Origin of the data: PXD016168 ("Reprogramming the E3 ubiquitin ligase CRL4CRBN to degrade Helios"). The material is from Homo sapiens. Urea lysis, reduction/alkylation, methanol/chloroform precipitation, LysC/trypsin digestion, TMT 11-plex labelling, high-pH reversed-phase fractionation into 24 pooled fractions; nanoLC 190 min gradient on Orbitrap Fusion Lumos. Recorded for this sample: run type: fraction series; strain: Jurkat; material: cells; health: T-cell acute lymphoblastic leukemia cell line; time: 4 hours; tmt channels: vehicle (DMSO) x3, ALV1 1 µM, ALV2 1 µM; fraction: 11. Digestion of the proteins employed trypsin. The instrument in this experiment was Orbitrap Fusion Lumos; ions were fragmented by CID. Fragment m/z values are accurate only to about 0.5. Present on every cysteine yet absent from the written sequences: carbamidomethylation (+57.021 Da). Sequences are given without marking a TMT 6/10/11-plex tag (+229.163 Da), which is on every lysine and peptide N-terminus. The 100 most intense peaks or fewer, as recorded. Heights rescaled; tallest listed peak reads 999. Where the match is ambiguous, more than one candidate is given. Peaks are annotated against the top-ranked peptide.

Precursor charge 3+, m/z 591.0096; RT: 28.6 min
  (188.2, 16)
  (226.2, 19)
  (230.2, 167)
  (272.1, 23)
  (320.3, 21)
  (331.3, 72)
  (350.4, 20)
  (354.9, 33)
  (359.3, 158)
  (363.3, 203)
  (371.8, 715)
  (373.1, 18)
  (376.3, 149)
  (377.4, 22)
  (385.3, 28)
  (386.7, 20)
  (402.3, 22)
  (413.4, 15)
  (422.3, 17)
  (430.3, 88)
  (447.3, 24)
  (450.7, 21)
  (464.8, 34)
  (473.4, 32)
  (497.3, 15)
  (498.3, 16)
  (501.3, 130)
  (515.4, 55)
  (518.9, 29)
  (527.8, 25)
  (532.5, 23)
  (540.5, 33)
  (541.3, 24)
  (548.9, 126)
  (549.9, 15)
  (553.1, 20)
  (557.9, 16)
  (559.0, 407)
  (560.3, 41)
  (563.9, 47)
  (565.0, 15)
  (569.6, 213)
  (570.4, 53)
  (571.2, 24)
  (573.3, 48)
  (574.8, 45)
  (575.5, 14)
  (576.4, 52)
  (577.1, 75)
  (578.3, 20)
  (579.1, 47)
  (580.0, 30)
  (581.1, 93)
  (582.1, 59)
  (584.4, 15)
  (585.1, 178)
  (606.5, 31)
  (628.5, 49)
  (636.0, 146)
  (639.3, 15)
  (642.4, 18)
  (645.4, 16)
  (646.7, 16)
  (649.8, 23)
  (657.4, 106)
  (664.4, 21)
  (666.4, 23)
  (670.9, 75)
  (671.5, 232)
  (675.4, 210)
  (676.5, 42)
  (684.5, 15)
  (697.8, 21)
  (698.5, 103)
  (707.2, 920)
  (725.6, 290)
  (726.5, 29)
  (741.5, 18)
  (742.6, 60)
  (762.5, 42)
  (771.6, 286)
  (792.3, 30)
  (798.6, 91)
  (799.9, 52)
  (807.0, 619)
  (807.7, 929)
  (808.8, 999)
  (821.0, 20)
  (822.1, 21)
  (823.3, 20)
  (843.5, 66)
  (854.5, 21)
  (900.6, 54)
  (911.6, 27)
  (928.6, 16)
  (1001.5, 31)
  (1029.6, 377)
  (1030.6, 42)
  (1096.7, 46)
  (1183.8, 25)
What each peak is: y12^2 at 707.2 | y4^2 at 371.8 | b9 at 1029.6 | y4-NH3 at 725.6 | y11^2 at 671.5 | b5 at 675.4 | prec-H2O^3 at 585.1 | b1 at 359.3 | y1 at 376.3 | y10^2 at 636.0 | b3 at 501.3 | y8^2 at 548.9 | b5-H2O at 657.4 | b2 at 430.3 | a1 at 331.3 | b7 at 843.5 | y4 at 742.6 | b8 at 900.6 | b4-H2O at 570.4 | b10^2 at 563.9 | y8 at 1096.7 | b9+i at 1030.6 | b5+i at 676.5 | y6^2 at 464.8 | a3 at 473.4 | y4-NH3+i at 726.5 | y6-NH3 at 911.6 | y9 at 1183.8 | b4-H2O+i at 571.2 | y2 at 532.5 | a2 at 402.3 | y1+i at 377.4 | b8^2 at 450.7 | y5-NH3 at 854.5 | b6^2 at 386.7 | y6 at 928.6
Assignment: EAASSPAGEPLRK 0.99
Elemental formula: C71[13C]8H133N19[15N]2O24 | Calculated monoisotopic mass: 1770.0041 Da | Precursor error: +1.6 ppm | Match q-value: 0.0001 | Residues the ladder does not order: none